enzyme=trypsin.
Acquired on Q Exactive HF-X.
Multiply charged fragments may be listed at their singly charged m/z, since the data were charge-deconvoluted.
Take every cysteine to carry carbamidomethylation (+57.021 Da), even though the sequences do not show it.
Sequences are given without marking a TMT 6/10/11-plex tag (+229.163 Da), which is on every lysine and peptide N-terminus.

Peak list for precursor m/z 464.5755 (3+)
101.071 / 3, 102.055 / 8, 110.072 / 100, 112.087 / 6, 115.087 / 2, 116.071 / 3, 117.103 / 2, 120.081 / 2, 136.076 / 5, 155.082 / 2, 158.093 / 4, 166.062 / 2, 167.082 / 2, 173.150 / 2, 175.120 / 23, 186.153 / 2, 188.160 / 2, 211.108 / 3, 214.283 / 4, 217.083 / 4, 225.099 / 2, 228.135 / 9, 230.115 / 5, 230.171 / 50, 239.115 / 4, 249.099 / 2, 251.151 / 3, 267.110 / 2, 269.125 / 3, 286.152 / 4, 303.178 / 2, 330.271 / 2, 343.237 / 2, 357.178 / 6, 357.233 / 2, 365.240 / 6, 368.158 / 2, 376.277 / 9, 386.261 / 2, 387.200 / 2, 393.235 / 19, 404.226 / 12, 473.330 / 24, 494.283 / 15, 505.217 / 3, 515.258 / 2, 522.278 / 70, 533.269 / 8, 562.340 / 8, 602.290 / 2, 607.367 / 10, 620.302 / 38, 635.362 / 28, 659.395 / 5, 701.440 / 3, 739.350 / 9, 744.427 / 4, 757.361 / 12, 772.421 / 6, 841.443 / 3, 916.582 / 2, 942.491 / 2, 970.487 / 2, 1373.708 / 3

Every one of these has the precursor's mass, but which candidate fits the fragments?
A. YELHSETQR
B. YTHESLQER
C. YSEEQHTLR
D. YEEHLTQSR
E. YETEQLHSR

YELHSETQR, candidate A.

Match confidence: 99%
Ions assigned: 101.071 = imm(Q); 102.055 = imm(E); 110.072 = imm(H); 112.087 = imm(R-NH3); 136.076 = imm(Y); 158.093 = y1-NH3; 175.120 = y1; 217.083 = int. SE; 225.099 = int. HS; 230.115 = int. TQ; 230.171 = cleaved tag; 251.151 = int. LH; 286.152 = y2-NH3; 303.178 = y2; 365.240 = a1; 387.200 = y3-NH3; 393.235 = b1; 404.226 = y3; 494.283 = a2; 515.258 = y4-H2O; 522.278 = b2; 533.269 = y4; 602.290 = y5-H2O; 607.367 = a3; 620.302 = y5; 635.362 = b3; 739.350 = y6-H2O; 744.427 = a4; 757.361 = y6; 772.421 = b4; 841.443 = b5-H2O; 970.487 = b6-H2O